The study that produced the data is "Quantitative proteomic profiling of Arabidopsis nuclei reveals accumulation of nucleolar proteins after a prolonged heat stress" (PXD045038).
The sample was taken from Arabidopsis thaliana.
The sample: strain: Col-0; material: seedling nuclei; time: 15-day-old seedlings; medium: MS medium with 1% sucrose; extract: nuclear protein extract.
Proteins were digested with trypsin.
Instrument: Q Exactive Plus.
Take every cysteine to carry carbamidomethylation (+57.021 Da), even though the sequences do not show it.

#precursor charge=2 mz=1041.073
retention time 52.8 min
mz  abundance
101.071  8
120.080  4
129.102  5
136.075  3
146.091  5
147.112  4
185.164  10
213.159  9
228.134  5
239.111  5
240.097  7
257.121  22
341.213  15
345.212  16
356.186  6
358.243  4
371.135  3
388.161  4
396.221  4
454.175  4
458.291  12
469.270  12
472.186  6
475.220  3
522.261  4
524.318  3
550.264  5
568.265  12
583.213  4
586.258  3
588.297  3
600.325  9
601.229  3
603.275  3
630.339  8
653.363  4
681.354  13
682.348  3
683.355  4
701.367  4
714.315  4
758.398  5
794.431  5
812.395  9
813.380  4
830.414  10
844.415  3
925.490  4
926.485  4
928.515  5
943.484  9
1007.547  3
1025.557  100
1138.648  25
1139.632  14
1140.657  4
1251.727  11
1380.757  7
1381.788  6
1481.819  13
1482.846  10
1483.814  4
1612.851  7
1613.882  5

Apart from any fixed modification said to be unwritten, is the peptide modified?
None to report.

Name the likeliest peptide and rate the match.
- IVQQMTEIIPGLQGDLPTK (prob. 0.99)

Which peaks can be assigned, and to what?
101.07 [imm(Q)], 129.10 [y1-H2O+], 147.11 [y1+], 185.16 [a2+], 213.16 [b2+], 228.13 [VQ internal], 257.12 [QQ internal], 341.21 [b3+], 345.21 [y3+], 388.16 [QQM internal], 396.22 [PGLQ internal], 458.29 [y4+], 469.27 [b4+], 475.22 [MTEI internal], 600.33 [b5+], 630.34 [y6+], 683.36 [b6-H2O+], 701.37 [b6+], 758.40 [y7+], 812.40 [b7-H2O+], 813.38 [b7-NH3+], 830.41 [b7+], 925.49 [b8-H2O+], 926.49 [y17-NH3++], 928.52 [y9+], 943.48 [b8+], 1007.55 [y10-H2O+], 1025.56 [y10+], 1138.65 [y11+], 1251.73 [y12+], 1380.76 [y13+], 1481.82 [y14+], 1612.85 [y15+]